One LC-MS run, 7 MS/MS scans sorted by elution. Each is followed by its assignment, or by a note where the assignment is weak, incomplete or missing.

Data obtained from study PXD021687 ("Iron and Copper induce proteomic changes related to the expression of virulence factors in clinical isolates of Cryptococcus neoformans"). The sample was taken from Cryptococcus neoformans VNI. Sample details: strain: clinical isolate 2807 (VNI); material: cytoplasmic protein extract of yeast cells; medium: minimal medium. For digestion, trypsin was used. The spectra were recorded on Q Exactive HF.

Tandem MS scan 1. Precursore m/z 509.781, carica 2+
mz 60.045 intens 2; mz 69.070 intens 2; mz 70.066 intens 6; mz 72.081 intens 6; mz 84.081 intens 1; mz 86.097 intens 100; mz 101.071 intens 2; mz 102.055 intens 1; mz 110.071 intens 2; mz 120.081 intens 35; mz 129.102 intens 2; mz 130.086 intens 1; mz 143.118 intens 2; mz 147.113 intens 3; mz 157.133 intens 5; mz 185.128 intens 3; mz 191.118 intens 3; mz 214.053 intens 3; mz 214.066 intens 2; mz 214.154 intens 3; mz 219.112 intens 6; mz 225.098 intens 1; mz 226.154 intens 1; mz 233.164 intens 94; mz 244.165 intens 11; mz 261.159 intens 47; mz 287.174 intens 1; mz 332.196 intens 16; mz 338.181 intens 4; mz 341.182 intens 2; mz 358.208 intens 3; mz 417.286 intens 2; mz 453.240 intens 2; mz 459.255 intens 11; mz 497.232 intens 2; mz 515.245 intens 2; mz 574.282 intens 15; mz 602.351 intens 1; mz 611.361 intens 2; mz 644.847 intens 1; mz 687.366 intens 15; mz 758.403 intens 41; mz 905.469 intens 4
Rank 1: IFAIDTNPK (prob. 0.99)
Theoretical neutral mass: 1017.5495 Da
Source protein: S-(hydroxymethyl)glutathione dehydrogenase (CNAG_06168, J9W2Q3)
Residues: 220-228
Protein's organism: Cryptococcus neoformans
Order not fixed by the main ion series: none
Identified fragments:
mz,ion
70.066,immonium P
84.081,immonium K-NH3
86.097,immonium L/I
120.081,immonium F
129.102,y1-H2O+
130.086,y1-NH3+
147.113,y1+
157.133,internal-AI-CO
185.128,internal-AI
191.118,internal-FA-CO
219.112,internal-FA
226.154,y2-H2O+
233.164,a2+
244.165,y2+
261.159,b2+
332.196,b3+
341.182,y3-NH3+
358.208,y3+
453.240,y8++
459.255,y4+
574.282,y5+
687.366,y6+
758.403,y7+
905.469,y8+

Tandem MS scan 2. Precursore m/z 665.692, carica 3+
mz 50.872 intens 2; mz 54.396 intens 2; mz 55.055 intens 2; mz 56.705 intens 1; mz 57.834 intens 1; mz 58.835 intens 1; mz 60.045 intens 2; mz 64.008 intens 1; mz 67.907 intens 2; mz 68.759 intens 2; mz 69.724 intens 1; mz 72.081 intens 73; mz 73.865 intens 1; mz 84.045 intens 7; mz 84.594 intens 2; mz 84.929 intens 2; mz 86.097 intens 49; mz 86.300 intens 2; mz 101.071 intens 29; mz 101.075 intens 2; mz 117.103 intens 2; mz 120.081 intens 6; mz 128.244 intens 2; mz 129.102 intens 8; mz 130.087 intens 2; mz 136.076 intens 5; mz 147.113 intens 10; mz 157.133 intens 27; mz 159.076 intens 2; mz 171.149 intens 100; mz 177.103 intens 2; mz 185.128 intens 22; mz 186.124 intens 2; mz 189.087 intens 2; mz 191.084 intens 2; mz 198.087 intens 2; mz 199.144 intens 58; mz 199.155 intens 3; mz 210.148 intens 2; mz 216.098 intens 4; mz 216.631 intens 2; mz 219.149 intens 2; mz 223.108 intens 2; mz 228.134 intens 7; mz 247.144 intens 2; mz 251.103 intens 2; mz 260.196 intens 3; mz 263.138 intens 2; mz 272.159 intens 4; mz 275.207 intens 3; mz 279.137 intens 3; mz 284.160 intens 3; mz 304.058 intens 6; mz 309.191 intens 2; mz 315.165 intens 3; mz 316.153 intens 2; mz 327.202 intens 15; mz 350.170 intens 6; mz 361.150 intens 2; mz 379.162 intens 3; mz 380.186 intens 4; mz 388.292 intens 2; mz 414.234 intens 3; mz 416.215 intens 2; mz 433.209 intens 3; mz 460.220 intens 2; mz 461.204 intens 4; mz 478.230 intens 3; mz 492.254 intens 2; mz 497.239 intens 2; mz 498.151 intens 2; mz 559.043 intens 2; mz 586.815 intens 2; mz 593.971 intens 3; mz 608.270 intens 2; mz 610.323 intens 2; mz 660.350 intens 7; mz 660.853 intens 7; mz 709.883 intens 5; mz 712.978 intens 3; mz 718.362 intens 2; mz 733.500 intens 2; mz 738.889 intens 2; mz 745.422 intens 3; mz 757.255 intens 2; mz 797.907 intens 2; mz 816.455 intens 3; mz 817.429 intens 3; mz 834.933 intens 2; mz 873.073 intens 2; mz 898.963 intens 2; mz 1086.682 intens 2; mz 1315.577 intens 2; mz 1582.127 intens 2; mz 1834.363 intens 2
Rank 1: VVQSYVFLGADAGGNEIKK (prob. 0.99)
Theoretical neutral mass: 1994.0473 Da
Source protein: malate dehydrogenase (CNAG_03266, J9VPV1)
Residues: 257-275
Protein's organism: Cryptococcus neoformans
Order not fixed by the main ion series: L8-D11, G13-E16
Identified fragments:
mz,ion
60.045,immonium S
72.081,immonium V
84.045,immonium E-H2O
86.097,immonium L/I
101.071,immonium Q
120.081,immonium F
129.102,y1-H2O+
130.087,y1-NH3+
136.076,immonium Y
147.113,y1+
171.149,a2+
198.087,internal-QS-H2O
199.144,b2+
216.098,internal-QS
219.149,internal-VF-CO
223.108,internal-SY-CO
228.134,internal-VQ
247.144,internal-VF
251.103,internal-SY
263.138,internal-YV
275.207,y2+
309.191,b3-H2O+
315.165,internal-VQS
327.202,b3+
350.170,internal-SYV
361.150,internal-QSY-H2O
379.162,internal-QSY
388.292,y3+
414.234,b4+
478.230,internal-VQSY
497.239,internal-SYVF
586.815,y12++
660.350,y13++
660.853,y13++ M+1
709.883,y14++
745.422,y7+
816.455,y8+
834.933,y16++
898.963,y17++

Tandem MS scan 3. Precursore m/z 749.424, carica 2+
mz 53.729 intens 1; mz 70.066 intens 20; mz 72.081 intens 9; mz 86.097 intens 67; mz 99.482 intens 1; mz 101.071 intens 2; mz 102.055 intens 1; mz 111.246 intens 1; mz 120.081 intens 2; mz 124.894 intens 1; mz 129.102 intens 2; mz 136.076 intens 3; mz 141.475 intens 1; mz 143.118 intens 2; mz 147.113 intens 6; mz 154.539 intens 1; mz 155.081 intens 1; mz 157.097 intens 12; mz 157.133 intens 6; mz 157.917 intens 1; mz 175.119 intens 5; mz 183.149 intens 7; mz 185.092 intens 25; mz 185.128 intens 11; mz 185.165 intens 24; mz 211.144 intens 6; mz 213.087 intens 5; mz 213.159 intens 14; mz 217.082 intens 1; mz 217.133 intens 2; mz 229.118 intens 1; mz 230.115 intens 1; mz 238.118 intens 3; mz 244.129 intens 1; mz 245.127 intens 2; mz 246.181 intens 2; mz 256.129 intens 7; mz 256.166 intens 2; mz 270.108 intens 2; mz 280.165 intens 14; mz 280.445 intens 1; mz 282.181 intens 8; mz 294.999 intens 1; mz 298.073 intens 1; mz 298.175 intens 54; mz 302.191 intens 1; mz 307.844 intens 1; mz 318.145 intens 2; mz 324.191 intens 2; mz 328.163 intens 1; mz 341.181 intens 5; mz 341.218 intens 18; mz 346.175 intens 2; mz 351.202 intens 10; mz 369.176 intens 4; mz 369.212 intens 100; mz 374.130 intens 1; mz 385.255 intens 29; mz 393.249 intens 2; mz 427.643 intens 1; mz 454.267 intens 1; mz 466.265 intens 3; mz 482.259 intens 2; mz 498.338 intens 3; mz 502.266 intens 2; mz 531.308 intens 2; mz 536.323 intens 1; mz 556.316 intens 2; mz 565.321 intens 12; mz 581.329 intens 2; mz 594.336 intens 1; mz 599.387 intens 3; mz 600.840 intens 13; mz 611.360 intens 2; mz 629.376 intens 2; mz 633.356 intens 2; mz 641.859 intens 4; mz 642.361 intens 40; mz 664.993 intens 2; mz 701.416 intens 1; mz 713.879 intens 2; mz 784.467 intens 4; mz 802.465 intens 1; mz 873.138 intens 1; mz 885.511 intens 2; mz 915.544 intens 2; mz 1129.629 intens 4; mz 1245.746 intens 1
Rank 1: SPIAPFTGQTIPLR (prob. 0.99)
Theoretical neutral mass: 1496.8351 Da
Source protein: uracil phosphoribosyltransferase (CNAG_02344, J9VUW0)
Residues: 58-71
Protein's organism: Cryptococcus neoformans
Order not fixed by the main ion series: S1-P2, G8-Q9, P12-L13
Identified fragments:
mz,ion
70.066,immonium P
86.097,immonium L/I
101.071,immonium Q
120.081,immonium F
157.097,a2+
157.133,internal-IA-CO
175.119,y1+
183.149,internal-PI-CO
185.092,b2+
185.128,internal-IA
211.144,internal-PI
217.133,internal-PF-CO
230.115,internal-QT
245.127,internal-PF
280.165,b3-H2O+
282.181,internal-PIA
298.175,b3+
328.163,internal-PFT-H2O
341.218,a4+
346.175,internal-PFT
351.202,b4-H2O+
369.212,b4+
385.255,y3+
466.265,b5+
498.338,y4+
556.316,y10-H2O++
565.321,y10++
599.387,y5+
600.840,y11++
784.467,y7+
885.511,y8+
1129.629,y10+
Probably mixed in: VIPDGVLTAVHFVK, charge 2, m/z 747.94; its peaks: y1+ 147.113, b2+ 213.159, y2+ 246.181, y3+ 393.249, b5+ 482.259, b6+ 581.329, y5+ 629.376

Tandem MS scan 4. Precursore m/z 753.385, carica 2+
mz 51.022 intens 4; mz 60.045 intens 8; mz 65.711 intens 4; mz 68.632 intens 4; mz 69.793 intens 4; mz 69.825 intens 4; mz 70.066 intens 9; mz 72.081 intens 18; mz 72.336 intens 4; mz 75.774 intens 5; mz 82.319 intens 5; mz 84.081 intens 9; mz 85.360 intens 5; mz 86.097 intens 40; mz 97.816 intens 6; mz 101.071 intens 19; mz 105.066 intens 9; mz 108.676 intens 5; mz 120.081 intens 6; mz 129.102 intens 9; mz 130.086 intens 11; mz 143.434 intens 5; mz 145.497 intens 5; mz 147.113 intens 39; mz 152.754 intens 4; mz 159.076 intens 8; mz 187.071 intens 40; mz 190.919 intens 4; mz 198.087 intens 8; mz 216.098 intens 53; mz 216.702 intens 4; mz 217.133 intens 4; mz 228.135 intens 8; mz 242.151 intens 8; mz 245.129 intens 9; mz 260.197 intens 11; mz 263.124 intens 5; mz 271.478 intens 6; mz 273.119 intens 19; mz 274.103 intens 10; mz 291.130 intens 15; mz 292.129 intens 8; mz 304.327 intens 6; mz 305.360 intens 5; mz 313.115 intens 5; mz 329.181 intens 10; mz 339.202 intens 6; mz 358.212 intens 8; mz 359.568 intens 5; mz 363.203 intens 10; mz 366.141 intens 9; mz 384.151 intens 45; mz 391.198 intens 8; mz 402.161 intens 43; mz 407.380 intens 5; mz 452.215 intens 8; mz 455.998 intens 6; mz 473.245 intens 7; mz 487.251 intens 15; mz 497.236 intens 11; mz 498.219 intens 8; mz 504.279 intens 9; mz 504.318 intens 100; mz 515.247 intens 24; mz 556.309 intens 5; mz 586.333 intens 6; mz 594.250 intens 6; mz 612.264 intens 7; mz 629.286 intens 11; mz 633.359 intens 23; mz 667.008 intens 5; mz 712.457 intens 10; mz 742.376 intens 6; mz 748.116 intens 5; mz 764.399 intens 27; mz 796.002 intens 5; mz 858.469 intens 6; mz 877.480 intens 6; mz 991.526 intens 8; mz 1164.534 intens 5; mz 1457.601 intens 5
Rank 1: ADSQINLMEPFIK (prob. 0.99)
Theoretical neutral mass: 1504.7596 Da
Source protein: Beta-1,2-xylosyltransferase 1 (CNAG_05148, J9VJM8)
Residues: 274-286
Protein's organism: Cryptococcus neoformans
Order not fixed by the main ion series: A1-D2, P10-F11
Identified fragments:
mz,ion
60.045,immonium S
70.066,immonium P
84.081,immonium K-NH3
86.097,immonium L/I
101.071,immonium Q
120.081,immonium F
129.102,y1-H2O+
130.086,y1-NH3+
147.113,y1+
159.076,a2+
187.071,b2+
198.087,internal-SQ-H2O
216.098,internal-SQ
217.133,internal-PF-CO
228.135,internal-IN
242.151,internal-QI
245.129,internal-PF
260.197,y2+
274.103,b3+
329.181,internal-SQI
358.212,internal-PFI
384.151,b4-H2O+
402.161,b4+
487.251,a5+
497.236,b5-H2O+
498.219,b5-NH3+
504.318,y4+
515.247,b5+
612.264,b6-NH3+
629.286,b6+
633.359,y5+
742.376,b7+
764.399,y6+
877.480,y7+
991.526,y8+

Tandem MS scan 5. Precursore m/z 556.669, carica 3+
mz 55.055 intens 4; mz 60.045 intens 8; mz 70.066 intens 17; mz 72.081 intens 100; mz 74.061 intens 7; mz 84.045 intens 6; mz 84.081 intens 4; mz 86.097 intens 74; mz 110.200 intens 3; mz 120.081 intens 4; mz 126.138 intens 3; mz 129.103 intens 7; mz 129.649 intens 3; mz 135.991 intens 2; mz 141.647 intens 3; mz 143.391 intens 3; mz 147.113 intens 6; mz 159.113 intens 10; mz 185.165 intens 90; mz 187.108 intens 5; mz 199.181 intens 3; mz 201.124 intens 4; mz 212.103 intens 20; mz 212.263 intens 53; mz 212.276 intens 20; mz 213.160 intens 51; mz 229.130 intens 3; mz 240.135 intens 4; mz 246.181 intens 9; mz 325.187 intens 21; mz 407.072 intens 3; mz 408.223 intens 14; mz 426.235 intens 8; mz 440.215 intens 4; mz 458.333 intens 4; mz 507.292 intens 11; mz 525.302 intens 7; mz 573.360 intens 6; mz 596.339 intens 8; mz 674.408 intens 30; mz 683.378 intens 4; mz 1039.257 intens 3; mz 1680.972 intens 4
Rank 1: LVPNLTVASVTDLVVK (prob. 0.85)
Theoretical neutral mass: 1666.9869 Da
Source protein: Glutamate carboxypeptidase (CNAG_00176, J9VDE9)
Residues: 345-360
Protein's organism: Cryptococcus neoformans
Order not fixed by the main ion series: L1-V2, P3-V10, L13-V14
Identified fragments:
mz,ion
60.045,immonium S
70.066,immonium P
72.081,immonium V
74.061,y1++
84.081,immonium K-NH3
86.097,immonium L/I
129.103,y1-H2O+
147.113,y1+
159.113,internal-SV-CO
185.165,a2+
187.108,internal-SV
201.124,internal-TV
212.103,internal-PN
213.160,b2+
246.181,y2+
325.187,internal-PNL
426.235,internal-PNLT
458.333,y4+
525.302,internal-PNLTV
573.360,y5+
596.339,internal-PNLTVA
674.408,y6+

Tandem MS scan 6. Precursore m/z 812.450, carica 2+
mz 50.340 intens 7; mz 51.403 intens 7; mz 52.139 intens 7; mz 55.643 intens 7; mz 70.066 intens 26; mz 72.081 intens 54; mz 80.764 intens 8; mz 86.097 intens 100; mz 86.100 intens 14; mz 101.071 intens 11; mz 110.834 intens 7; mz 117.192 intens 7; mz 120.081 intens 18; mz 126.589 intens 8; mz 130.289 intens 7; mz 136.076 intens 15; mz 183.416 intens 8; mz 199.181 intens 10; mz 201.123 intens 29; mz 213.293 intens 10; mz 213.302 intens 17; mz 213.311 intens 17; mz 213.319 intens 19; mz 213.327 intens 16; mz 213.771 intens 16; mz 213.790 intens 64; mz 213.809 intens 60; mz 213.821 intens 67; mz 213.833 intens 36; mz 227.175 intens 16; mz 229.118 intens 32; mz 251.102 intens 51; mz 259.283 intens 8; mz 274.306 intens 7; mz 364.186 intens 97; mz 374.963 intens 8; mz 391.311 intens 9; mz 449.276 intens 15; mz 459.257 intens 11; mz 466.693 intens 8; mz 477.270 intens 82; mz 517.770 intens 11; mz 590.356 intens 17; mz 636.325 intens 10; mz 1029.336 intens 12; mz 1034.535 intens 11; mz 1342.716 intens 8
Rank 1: SYIILPSTIWGFAR (prob. 0.90)
Theoretical neutral mass: 1622.8821 Da
Source protein: NAD dependent epimerase/dehydratase (CNAG_02673, J9VN50)
Residues: 182-195
Protein's organism: Cryptococcus neoformans
Order not fixed by the main ion series: S1-Y2, P6-I9, W10-R14
Identified fragments:
mz,ion
70.066,immonium P
86.097,immonium L/I
120.081,immonium F
136.076,immonium Y
199.181,internal-II-CO
227.175,internal-II
251.102,b2+
364.186,b3+
449.276,a4+
459.257,b4-H2O+
477.270,b4+
517.770,y9++
590.356,b5+
636.325,y5+
1034.535,y9+

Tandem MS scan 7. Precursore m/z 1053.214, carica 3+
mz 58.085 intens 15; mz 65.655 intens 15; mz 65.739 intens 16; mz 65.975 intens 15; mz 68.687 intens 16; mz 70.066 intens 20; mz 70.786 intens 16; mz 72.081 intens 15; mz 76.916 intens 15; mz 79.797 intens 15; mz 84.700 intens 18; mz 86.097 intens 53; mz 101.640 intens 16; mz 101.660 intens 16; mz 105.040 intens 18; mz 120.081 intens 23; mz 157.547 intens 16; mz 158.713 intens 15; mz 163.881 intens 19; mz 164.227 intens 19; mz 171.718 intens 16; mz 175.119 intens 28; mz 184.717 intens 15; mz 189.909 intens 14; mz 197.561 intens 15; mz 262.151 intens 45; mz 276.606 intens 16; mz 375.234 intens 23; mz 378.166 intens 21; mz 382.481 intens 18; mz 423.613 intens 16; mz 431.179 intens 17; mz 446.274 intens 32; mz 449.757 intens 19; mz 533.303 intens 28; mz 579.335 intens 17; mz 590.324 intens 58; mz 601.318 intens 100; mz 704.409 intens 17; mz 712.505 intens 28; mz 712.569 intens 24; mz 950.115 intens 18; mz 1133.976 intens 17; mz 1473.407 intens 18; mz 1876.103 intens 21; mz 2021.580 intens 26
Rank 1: TSGSLSLIHELGAAETEFLPWSQIGSALSR (prob. 0.60)
Identified fragments:
mz,ion
70.066,immonium P
86.097,immonium L/I
120.081,immonium F
175.119,y1+
262.151,y2+
375.234,y3+
378.166,internal-TEF
431.179,internal-AETE
446.274,y4+
533.303,y5+
590.324,y6+
601.318,y11++